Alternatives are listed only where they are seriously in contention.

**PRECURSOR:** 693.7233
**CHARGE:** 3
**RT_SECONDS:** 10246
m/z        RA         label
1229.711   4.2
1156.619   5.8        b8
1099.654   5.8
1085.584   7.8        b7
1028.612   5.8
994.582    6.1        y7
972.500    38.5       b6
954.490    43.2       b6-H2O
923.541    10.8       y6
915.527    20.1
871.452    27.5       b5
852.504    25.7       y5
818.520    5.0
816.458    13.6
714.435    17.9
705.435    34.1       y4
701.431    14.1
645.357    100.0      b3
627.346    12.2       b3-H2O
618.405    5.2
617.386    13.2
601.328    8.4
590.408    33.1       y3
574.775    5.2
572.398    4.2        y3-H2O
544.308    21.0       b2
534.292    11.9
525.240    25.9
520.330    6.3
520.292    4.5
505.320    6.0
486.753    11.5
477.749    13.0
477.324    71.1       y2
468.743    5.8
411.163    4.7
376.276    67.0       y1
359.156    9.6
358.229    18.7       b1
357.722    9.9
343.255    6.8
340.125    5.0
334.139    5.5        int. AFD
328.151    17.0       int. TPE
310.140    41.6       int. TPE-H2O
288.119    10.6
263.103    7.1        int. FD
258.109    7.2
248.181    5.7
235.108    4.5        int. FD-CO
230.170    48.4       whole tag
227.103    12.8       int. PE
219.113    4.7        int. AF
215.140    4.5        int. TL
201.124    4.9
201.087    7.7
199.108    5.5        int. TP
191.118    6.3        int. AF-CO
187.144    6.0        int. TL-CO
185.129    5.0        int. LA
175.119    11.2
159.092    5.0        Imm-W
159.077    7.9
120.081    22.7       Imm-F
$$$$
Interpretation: (+229.16)-QWTPETLAAFDLTK(+229.16) (high)
Modifications: a TMT 6/10/11-plex tag on the N-terminus and a TMT 6/10/11-plex tag on K14; Calculated monoisotopic mass: 2078.1454 Da; Precursor error: +1.3 ppm; Observed mass: 2078.148 Da

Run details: Source species: Homo sapiens. Recorded for this sample: material: lung tissue; clinical group: never-smoker lung adenocarcinoma without EGFR or ALK alteration; extract: tryptic peptides, high-pH reversed-phase fraction, global proteome; fraction: 8. The proteins underwent trypsin digestion. The measurements used Q Exactive as the mass spectrometer and HCD for fragmentation.